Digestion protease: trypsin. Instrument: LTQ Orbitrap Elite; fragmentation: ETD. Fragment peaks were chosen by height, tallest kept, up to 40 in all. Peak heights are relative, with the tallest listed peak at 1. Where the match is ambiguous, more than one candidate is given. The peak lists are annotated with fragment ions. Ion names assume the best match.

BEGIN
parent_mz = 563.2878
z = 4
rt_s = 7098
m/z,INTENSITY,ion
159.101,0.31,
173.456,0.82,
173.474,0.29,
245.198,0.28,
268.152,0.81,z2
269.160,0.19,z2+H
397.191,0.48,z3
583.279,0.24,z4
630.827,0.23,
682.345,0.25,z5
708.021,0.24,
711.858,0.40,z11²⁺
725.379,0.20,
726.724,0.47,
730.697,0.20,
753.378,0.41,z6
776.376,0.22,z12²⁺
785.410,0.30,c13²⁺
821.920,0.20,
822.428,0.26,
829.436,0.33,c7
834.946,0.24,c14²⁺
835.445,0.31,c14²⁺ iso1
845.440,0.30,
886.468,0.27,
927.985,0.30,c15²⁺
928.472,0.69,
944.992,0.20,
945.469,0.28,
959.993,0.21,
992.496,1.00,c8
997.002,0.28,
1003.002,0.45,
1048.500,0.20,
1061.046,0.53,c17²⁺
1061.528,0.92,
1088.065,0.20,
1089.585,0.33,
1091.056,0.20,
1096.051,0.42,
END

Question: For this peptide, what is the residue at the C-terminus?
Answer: The residue is lysine (K).

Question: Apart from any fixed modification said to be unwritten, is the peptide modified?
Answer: No, none to report.

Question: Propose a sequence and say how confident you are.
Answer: LELAQQEYQQLHAVWEHK
Match probability: 99%
Alternatives: none found

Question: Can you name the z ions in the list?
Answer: z2, z3, z4, z5, z6, z11 and z12.

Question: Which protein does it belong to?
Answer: Protein KIBRA (Wwc1, Q5SXA9), residues 121 to 138.

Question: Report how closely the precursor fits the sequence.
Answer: Theoretical m/z 563.2880; mass error -0.4 ppm.